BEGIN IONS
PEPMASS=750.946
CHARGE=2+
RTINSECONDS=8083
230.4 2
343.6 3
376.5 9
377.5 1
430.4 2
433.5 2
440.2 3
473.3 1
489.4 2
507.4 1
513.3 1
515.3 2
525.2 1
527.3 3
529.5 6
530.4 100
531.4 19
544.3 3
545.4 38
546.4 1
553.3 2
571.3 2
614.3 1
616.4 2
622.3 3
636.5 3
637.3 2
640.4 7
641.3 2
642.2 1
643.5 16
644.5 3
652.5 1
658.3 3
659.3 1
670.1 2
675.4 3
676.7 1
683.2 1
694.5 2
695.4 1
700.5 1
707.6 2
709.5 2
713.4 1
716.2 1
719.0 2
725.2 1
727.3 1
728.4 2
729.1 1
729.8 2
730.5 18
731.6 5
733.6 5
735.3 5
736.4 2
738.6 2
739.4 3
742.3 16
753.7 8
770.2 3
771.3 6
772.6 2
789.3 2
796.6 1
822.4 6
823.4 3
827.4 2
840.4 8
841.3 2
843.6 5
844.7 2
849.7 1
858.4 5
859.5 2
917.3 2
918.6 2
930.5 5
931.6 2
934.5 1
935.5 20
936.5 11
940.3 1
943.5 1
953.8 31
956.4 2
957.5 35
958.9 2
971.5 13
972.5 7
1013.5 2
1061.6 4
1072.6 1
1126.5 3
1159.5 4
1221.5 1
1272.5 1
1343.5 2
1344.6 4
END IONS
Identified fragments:
530.4  y(3)
953.8  b(10)-H2O
531.4  y(3) iso1
730.5  y(5)
643.5  y(4)
742.3  p-H2O^2
971.5  b(10)
376.5  y(1)
840.4  b(9)-H2O
640.4  b(7)-H2O
972.5  b(10) iso1
771.3  b(8)
843.6  y(6)
930.5  y(7)
731.6  y(5) iso1
858.4  b(9)
440.2  b(5)-H2O
636.5  y(10)^2
658.3  b(7)
644.5  y(4) iso1
553.3  b(6)-H2O
571.3  b(6)
931.6  y(7) iso1
859.5  b(9) iso1
841.3  b(9)-H2O iso1
844.7  y(6) iso1
641.3  b(7)-H2O iso1
377.5  y(1) iso1
659.3  b(7) iso1
Proposed peptide: AGTLDLSLSLPGK[TMT6plex] (prob. 99%)
Bond coverage: 7 of 12
Protein match: Thrombospondin-1 (Thbs1, P35441)
Protein's organism: Mus musculus
Precursor neutral mass: 1499.877 Da
Residues the ladder does not order: A1-T3, L4-L6, P11-G12

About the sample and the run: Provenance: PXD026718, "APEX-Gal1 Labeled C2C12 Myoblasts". The sample originates from Mus musculus. The sample: strain: C2C12; material: myoblast cells; treatment: APEX-galectin-1 proximity labeling; extract: streptavidin enrichment of biotinylated proteins. Protease: trypsin. Mass spectrometer: Orbitrap Fusion. Fragmentation method: CID. Fragments were measured at unit resolution, so match them within 0.5 m/z.